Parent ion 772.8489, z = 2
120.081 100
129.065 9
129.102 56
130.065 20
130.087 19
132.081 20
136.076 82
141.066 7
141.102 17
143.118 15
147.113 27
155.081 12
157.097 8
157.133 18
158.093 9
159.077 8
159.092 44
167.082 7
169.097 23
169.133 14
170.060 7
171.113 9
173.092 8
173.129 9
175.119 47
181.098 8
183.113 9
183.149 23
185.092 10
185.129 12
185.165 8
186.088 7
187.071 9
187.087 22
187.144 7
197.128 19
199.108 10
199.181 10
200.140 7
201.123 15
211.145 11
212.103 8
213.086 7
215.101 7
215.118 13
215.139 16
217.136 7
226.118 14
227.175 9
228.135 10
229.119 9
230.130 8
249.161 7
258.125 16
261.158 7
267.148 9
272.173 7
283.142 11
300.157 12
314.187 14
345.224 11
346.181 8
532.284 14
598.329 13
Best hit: unknown

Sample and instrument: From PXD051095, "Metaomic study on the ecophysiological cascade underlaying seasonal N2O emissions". Sample details: organism: wastewater treatment plant microbial community; extract: total protein, tryptic peptides. Digestion: trypsin. Instrument: Q Exactive Plus (fragmentation by HCD).